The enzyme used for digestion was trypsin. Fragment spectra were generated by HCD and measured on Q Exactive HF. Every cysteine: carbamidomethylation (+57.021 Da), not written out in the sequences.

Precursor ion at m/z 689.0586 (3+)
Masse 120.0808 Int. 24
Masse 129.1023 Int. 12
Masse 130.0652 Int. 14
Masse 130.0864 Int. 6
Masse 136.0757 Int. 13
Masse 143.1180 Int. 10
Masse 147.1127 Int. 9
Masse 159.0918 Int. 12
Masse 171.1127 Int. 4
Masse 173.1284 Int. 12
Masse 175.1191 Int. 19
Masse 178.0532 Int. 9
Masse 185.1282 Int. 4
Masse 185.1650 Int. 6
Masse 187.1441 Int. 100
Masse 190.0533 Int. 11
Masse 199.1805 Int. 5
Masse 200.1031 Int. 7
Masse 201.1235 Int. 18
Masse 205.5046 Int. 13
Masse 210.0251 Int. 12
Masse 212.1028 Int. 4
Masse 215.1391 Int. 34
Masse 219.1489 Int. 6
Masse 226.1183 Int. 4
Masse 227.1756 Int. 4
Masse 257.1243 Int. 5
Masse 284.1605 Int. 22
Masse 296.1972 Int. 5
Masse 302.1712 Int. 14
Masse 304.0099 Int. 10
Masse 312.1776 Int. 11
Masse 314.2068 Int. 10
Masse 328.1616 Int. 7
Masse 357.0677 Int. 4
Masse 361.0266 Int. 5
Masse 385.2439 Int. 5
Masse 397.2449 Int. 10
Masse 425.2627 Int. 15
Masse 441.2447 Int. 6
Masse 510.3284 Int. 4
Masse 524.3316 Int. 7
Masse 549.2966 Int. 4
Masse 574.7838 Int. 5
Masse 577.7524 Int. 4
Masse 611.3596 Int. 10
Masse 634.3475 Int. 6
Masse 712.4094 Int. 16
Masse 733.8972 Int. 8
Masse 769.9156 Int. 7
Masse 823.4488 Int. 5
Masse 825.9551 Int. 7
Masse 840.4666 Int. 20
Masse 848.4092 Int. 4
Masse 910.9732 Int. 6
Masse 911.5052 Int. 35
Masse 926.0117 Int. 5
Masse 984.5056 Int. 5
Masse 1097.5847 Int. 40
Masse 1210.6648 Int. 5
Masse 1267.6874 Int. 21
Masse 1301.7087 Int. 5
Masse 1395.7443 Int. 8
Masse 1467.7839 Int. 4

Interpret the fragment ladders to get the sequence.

The precursor's neutral mass is 2064.154 Da, given m/z 689.0586 and charge 3+.

Stepping through the y ions from the C-terminus, beginning from water plus a proton (19.018):
y1 175.1191: +156.1013 = R
y2 312.1776: +137.0585 = H
y3 425.2627: +113.0851 = L/I
y4 524.3316: +99.0689 = V
y5 611.3596: +87.0280 = S
y6 712.4094: +101.0498 = T
y7 840.4666: +128.0572 = Q
y8 911.5052: +71.0386 = A
y9 1097.5847: +186.0795 = W
y10 1210.6648: +113.0801 = L/I
y11 1267.6874: +57.0226 = G
y12 1395.7443: +128.0569 = Q
Last y ion to MH+: 669.42 = an open gap

Series: b; read from: N-terminus; start: a proton (1.007):
b2 215.1391: +214.1318 = a gap that may be L/I + T (this step gives no order)
b3 302.1712: +87.0321 = S

The complement of y 1395.7443 lies 368.25 from b 302.1712: an open gap

What the steps support is <214.1318>S<368.25>QGLWAQTSVLHR; they leave the rest open. Any L could be I.

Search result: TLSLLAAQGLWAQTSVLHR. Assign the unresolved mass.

214.1318: TL, 214.132 by calculation
368.25: LLAA, 368.242 by calculation
Calculated mass 2064.148 Da; observed 2064.154 Da.

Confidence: 0.99
Interpreted peaks:
175.1191: y1
312.1776: y2
425.2627: y3
524.3316: y4
611.3596: y5
712.4094: y6
840.4666: y7
911.5052: y8
1097.5847: y9
549.2966: y9++
1210.6648: y10
1267.6874: y11
634.3475: y11++
1395.7443: y12
733.8972: y13++
825.9551: y15++
926.0117: y17++
215.1391: b2
302.1712: b3
823.4488: y7-NH3
284.1605: b3-H2O
397.2449: b4-H2O
510.3284: b5-H2O
187.1441: a2
143.1180: internal GL-CO
171.1127: internal GL
173.1284: internal LS-CO
185.1282: internal LA
199.1805: internal LL-CO
200.1031: internal AQ
201.1235: internal LS
227.1756: internal LL
257.1243: internal AQG
296.1972: internal LSL-H2O
314.2068: internal LSL
328.1616: internal AAQG
385.2439: internal SLLA
159.0918: immonium W